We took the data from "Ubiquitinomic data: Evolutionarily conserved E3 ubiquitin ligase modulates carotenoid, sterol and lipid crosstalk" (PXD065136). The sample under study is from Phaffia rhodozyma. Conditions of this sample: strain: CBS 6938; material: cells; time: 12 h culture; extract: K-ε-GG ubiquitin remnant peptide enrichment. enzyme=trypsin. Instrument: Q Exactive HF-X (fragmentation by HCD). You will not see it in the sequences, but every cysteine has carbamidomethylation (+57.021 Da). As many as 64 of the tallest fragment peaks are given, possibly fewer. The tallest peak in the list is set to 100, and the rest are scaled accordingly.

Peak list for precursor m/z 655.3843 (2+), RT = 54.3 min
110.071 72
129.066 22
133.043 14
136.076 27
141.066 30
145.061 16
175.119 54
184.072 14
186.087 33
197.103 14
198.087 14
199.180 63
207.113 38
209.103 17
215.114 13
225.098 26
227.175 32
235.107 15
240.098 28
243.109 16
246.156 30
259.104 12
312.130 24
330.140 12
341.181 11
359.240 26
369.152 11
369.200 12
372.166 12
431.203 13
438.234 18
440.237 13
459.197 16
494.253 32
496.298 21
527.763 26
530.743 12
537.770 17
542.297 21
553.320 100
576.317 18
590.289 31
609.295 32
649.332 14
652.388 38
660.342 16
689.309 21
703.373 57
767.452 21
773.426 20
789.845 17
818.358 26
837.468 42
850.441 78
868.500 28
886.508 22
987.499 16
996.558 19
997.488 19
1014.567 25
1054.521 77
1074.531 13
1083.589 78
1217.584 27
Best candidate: ILSGATLTLAHGR - 99%
Mods: none
Theoretical neutral mass: 1308.7514 Da
Error: +2.0 ppm
Matched intensity: 30%
Organism: Phaffia rhodozyma
Measured neutral mass: 1308.754 Da
Ion assignments:
110.071,immonium H
175.119,y1
199.180,a2
215.114,y2-NH3
227.175,b2
369.200,y3
440.237,y4
542.297,y11^2
553.320,y5
767.452,y7
868.500,y8
996.558,y10
1083.589,y11
Likely co-fragmented peptide: GGAGSGGGSCYGCGQVGHLAR, 3+, precursor 655.62. Ions: b3 186.087, b4 243.109, y2 246.156, b5 330.140, y3 359.240, y4 496.298, y6 652.388, y8 837.468, y10 1054.521, y11 1217.584